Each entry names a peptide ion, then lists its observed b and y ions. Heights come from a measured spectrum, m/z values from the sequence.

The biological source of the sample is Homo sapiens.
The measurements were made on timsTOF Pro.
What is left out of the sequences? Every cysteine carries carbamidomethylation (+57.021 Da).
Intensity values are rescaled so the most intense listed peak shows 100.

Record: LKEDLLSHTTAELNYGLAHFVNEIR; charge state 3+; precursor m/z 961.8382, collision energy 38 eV
288.203 60 y2
457.746 82 y7++
486.256 86 b4
493.264 100 y8++
531.289 22 y4
578.317 84 y10++
599.340 47 b5
630.357 33 y5
669.849 52 b12++
712.424 53 b6
716.870 61 y12++
773.412 59 y13++
777.425 25 y6
837.934 78 y14++
893.455 51 b16++
914.484 56 y7
923.976 74 y16++
949.997 65 b17++
974.500 59 y17++
985.515 45 b18++
985.521 23 y8
1043.029 53 y18++
1086.545 57 y19++
1098.605 25 y9
1155.627 46 y10
1199.629 82 y21++
1209.647 64 b11
1234.134 21 b22++
1257.143 24 y22++

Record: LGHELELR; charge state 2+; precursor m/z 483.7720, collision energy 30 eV
288.203 32 y2
308.172 8 b3
417.246 11 y3
437.214 19 b4
530.330 28 y4
550.298 8 b5
659.372 100 y5
679.341 9 b6
792.425 10 b7
796.431 10 y6
853.453 9 y7

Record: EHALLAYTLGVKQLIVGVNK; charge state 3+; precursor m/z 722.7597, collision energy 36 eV
226.119 5 b4++
261.156 74 y2
267.109 100 b2
338.146 62 b3
360.224 28 y3
417.246 15 y4
450.235 45 b8++
451.230 26 b4
499.821 10 y9++
516.314 23 y5
535.287 15 b10++
549.356 28 y10++
564.314 50 b5
577.866 41 y11++
629.398 19 y6
634.408 22 y12++
635.351 33 b6
684.932 22 y13++
742.482 36 y7
766.464 31 y14++
769.440 24 b14++
798.414 35 b7
801.983 66 y15++
858.525 32 y16++
870.541 45 y8
875.517 5 b16++
899.462 20 b8
915.067 5 y17++
950.585 37 y18++
998.636 22 y9
1069.568 21 b10
1154.726 18 y11
1168.636 14 b11
1267.810 19 y12
1368.857 19 y13

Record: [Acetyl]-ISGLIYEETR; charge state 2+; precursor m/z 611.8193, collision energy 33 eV
276.167 28 y2
300.155 35 b3
405.209 16 y3
413.239 23 b4
526.324 17 b5
534.252 25 y4
689.387 3 b6
697.315 100 y5
810.399 41 y6
923.483 20 y7
980.505 38 y8
1067.537 22 y9

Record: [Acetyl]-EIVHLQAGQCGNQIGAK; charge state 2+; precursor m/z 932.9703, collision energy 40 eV
384.213 66 b3
516.314 82 y5
521.272 60 b4
630.357 72 y6
634.356 18 b5
762.414 58 b6
833.452 82 b7
847.409 100 y8
1032.489 20 y10
1103.526 78 y11
1231.585 89 y12

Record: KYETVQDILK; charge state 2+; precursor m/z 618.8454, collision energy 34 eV
260.197 55 y2
292.166 23 b2
373.281 23 y3
421.208 33 b3
488.308 53 y4
522.256 9 b4
616.366 37 y5
621.324 24 b5
715.435 30 y6
749.383 9 b6
816.483 69 y7
864.410 60 b7
945.525 100 y8
977.494 36 b8
1090.578 13 b9
1108.589 29 y9

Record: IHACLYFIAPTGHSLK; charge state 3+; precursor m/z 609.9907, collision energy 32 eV
251.150 21 b2
260.197 14 y2
298.155 3 b5++
322.187 6 b3
347.229 6 y3
370.208 46 y7++
379.686 10 b6++
405.727 16 y8++
453.221 17 b7++
462.269 9 y9++
482.218 40 b4
484.288 15 y4
535.803 9 y10++
541.309 44 y5
595.302 100 b5
642.357 67 y6
739.410 25 y7
741.372 8 b13++
758.365 29 b6
784.888 6 b14++
810.447 77 y8
841.430 8 b15++
905.434 83 b7
923.531 25 y9
1018.518 12 b8
1070.599 12 y10
1089.555 2 b9
1233.663 1 y11

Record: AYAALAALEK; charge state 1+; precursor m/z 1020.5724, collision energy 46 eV
276.155 62 y2
306.145 33 b3
389.239 100 y3
460.277 32 y4
490.266 64 b5
531.314 17 y5
561.303 84 b6
632.340 51 b7
745.424 75 b8
874.467 38 b9

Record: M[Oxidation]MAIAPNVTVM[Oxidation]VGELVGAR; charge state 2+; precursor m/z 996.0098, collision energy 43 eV
279.083 45 b2
303.178 33 y3
350.120 60 b3
402.246 15 y4
463.204 67 b4
515.330 4 y5
534.241 100 b5
631.294 7 b6
644.373 19 y6
701.394 15 y7
745.337 8 b7
800.462 13 y8
844.406 38 b8
945.453 10 b9
947.498 22 y9
1044.522 7 b10
1046.566 10 y10
1147.614 14 y11
1246.682 3 y12
1457.778 13 y14
1528.815 8 y15

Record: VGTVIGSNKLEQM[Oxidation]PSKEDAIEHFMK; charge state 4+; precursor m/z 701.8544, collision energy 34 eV
258.145 71 b3
357.213 40 b4
425.222 68 y3
470.297 38 b5
495.739 52 y8++
562.281 35 y4
624.308 61 y10++
667.824 100 y11++
691.323 22 y5
716.350 40 y12++
779.401 77 b15++
804.407 39 y6
875.444 67 y7
918.419 38 y15++
965.483 26 b18++
969.573 40 b10
974.961 12 y16++
990.471 37 y8
1039.008 49 y17++
1096.030 11 y18++
1168.057 12 y20++
1224.599 50 y21++
1431.694 24 y12

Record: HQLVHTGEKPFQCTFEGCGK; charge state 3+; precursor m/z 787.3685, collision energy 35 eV
266.125 52 b2
364.165 21 y3
379.209 22 b3
421.186 37 y4
451.728 47 b8++
478.277 56 b4
515.775 100 b9++
543.721 33 y9++
550.229 13 y5
564.301 32 b10++
615.336 25 b5
637.836 52 b11++
665.781 67 y11++
697.297 36 y6
701.865 27 b12++
716.384 13 b6
729.829 18 y12++
773.405 11 b7
798.345 30 y7
822.861 25 y14++
902.448 26 b8
941.914 35 y16++
958.376 22 y8
991.448 28 y17++
1030.543 43 b9
1047.990 68 y18++
1078.986 39 b18++
1086.434 15 y9
1112.020 28 y19++
1330.555 16 y11

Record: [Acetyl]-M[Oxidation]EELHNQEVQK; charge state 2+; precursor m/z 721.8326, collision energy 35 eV
275.171 80 y2
374.240 20 y3
448.138 36 b3
503.282 69 y4
561.222 22 b4
631.341 100 y5
698.281 62 b5
745.384 25 y6
812.324 45 b6
882.443 51 y7
995.527 52 y8
1069.426 80 b8
1124.569 19 y9
1168.494 31 b9
1253.612 44 y10
1296.552 11 b10

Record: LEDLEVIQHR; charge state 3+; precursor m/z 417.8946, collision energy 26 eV
243.134 16 b2
312.178 24 y2
326.698 31 y5++
358.161 35 b3
391.219 23 y6++
440.236 54 y3
447.761 22 y7++
471.245 14 b4
505.275 17 y8++
539.282 13 b9++
553.320 100 y4
569.796 22 y9++
600.288 13 b5
652.389 65 y5
699.356 7 b6
781.432 34 y6
894.516 20 y7
1009.543 21 y8

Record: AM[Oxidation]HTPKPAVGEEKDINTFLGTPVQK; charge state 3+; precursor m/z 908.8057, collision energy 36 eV
219.080 38 b2
457.186 19 b4
471.293 67 y4
629.362 56 y6
682.334 7 b6
696.851 43 b13++
742.446 7 y7
754.364 51 b14++
795.430 38 y14++
810.906 36 b15++
850.424 32 b8
867.928 39 b16++
888.462 46 y16++
889.514 40 y8
949.492 27 b9
990.562 36 y9
991.986 40 b18++
1022.042 39 y19++
1048.528 31 b19++
1127.562 100 b21++
1134.615 23 y21++
1185.139 48 y22++
1253.669 27 y23++